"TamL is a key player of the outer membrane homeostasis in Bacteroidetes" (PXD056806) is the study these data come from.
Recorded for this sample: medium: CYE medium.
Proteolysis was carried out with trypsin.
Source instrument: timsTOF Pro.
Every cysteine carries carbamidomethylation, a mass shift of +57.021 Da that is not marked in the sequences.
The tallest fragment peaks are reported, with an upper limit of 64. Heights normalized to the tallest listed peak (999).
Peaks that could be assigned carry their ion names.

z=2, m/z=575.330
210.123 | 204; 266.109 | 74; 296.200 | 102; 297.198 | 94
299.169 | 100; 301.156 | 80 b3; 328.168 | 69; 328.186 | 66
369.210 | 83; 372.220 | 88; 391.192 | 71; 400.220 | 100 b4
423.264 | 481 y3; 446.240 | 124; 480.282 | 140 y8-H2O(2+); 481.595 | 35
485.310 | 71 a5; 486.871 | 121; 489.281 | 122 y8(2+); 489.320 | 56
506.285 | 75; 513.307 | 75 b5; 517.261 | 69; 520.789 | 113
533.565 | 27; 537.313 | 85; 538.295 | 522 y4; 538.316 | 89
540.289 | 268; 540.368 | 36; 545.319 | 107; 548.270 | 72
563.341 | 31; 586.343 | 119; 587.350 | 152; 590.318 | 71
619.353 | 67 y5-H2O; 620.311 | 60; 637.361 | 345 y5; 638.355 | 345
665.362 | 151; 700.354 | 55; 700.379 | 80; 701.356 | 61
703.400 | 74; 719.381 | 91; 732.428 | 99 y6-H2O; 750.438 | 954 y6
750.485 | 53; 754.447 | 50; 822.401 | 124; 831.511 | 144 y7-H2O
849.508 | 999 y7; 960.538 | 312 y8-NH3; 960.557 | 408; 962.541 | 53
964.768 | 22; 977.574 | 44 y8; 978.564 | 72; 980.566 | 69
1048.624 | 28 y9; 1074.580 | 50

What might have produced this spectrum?
1) TAQVLVDYLK (confidence 99%)

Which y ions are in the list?
y3, y4, y5, y6, y7, y8 and y9.

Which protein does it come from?
Glutathione hydrolase proenzyme (BKM63_21675, A0A1J7C2X1), residues 225 to 234; the same sequence is also encoded elsewhere (other genes: 1).